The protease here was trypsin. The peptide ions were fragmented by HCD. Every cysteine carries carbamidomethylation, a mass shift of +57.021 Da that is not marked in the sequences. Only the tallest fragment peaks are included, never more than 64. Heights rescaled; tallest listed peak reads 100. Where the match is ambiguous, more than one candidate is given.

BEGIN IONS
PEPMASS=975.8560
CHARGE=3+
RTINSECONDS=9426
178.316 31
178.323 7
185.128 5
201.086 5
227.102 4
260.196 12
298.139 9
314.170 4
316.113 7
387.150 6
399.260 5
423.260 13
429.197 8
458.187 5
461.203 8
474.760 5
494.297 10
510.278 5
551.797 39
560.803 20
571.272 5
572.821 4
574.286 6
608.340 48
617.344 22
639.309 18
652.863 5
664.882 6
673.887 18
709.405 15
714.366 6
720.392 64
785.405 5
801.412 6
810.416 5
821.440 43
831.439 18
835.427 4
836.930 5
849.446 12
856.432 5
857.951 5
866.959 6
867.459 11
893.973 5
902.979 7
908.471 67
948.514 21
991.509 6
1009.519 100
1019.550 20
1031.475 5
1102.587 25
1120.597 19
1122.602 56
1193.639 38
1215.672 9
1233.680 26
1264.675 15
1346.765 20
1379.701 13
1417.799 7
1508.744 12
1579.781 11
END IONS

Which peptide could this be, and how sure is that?
- LAESHTPLVATLLAEDAALTSTPEAYLK - 99%

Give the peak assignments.
y9: 1009.52
y8: 908.47
y6: 720.39
y10: 1122.60
b12-H2O 2+: 608.34
y7: 821.44
b11-H2O 2+: 551.80
y11: 1193.64
b12: 1233.68
b11-H2O: 1102.59
b12 2+: 617.34
b9: 948.51
b13: 1346.77
b11 2+: 560.80
b10: 1019.55
b11: 1120.60
b6: 639.31
b13 2+: 673.89
b16 2+: 831.44
b14 2+: 709.41
y12: 1264.68
y13: 1379.70
y3: 423.26
y2: 260.20
y14: 1508.74
b8: 849.45
y15: 1579.78
b17 2+ isotope: 867.46
y4: 494.30
b12-H2O: 1215.67
internal PEA: 298.14
internal LAED: 429.20
internal PEAY: 461.20
internal AED: 316.11
b14: 1417.80
internal AEDA: 387.15
internal PEAYL: 574.29
b13-H2O 2+: 664.88
b17 2+: 866.96
y9-H2O: 991.51
b2: 185.13
internal AE: 201.09
b10 2+: 510.28
b17-H2O 2+: 857.95
b9 2+: 474.76
internal ATLL: 399.26
internal PE: 227.10
b3: 314.17

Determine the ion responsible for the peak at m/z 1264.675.
You are looking at y12 at m/z 1264.675, which corresponds to the last 12 residues (AALTSTPEAYLK), charge 1+.

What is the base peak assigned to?
m/z 1009.519 is labelled y9, which refers to the last 9 residues (TSTPEAYLK), charge 1+.